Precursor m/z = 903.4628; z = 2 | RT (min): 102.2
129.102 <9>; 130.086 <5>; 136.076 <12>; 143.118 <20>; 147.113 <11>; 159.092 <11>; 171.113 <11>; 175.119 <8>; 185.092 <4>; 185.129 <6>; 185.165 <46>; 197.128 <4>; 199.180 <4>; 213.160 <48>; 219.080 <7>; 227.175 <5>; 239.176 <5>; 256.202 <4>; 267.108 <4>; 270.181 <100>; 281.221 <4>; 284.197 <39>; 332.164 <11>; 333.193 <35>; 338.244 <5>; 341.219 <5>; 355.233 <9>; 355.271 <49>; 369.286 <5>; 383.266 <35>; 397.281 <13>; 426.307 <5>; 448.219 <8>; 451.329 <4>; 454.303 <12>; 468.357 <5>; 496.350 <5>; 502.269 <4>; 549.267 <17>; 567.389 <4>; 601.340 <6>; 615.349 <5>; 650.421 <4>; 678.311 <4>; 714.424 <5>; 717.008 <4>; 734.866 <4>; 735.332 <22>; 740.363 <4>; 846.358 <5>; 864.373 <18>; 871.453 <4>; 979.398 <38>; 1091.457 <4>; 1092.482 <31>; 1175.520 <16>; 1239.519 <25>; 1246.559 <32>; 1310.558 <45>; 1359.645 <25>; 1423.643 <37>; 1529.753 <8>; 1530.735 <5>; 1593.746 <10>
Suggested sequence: VLGILAM[+15.9949]IDEGETDWK
Chance of being right: 99%
Elemental formula: C80H128N18O27S; Calculated monoisotopic mass: 1804.8917 Da; Observed mass: 1804.911 Da; Order not fixed by the main ion series: V1-L2
Fragment annotation:
129.102 <9> (y1-H2O); 130.086 <5> (y1-NH3); 136.076 <12> (n/a); 143.118 <20> (internal LG-CO); 147.113 <11> (y1); 159.092 <11> (W immonium); 171.113 <11> (internal LG); 175.119 <8> (n/a); 185.092 <4> (n/a); 185.129 <6> (internal LA); 185.165 <46> (a2); 197.128 <4> (n/a); 199.180 <4> (internal IL-CO); 213.160 <48> (b2); 219.080 <7> (internal AM[+15.9949]); 227.175 <5> (internal IL); 239.176 <5> (n/a); 256.202 <4> (n/a); 267.108 <4> (n/a); 270.181 <100> (b3); 281.221 <4> (n/a); 284.197 <39> (internal LGI); 332.164 <11> (internal LAM[+15.9949]); 333.193 <35> (y2); 338.244 <5> (n/a); 341.219 <5> (n/a); 355.233 <9> (internal GILA); 355.271 <49> (a4); 369.286 <5> (n/a); 383.266 <35> (b4); 397.281 <13> (internal LGIL); 426.307 <5> (n/a); 448.219 <8> (y3); 451.329 <4> (n/a); 454.303 <12> (n/a); 468.357 <5> (a5); 496.350 <5> (b5); 502.269 <4> (n/a); 549.267 <17> (y4); 567.389 <4> (b6); 601.340 <6> (n/a); 615.349 <5> (n/a); 650.421 <4> (b7-CH4SO); 678.311 <4> (y5); 714.424 <5> (b7); 717.008 <4> (n/a); 734.866 <4> (n/a); 735.332 <22> (y6); 740.363 <4> (n/a); 846.358 <5> (y7-H2O); 864.373 <18> (y7); 871.453 <4> (precursor-CH4SO++); 979.398 <38> (y8); 1091.457 <4> (n/a); 1092.482 <31> (y9); 1175.520 <16> (y10-CH4SO); 1239.519 <25> (y10); 1246.559 <32> (y11-CH4SO); 1310.558 <45> (y11); 1359.645 <25> (y12-CH4SO); 1423.643 <37> (y12); 1529.753 <8> (y14-CH4SO); 1530.735 <5> (n/a); 1593.746 <10> (y14)

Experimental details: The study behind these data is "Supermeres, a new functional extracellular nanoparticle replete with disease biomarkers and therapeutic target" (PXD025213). Material from Homo sapiens was analysed. The protease used was trypsin. Mass spectrometer: Q Exactive Plus. Fragmentation method: HCD.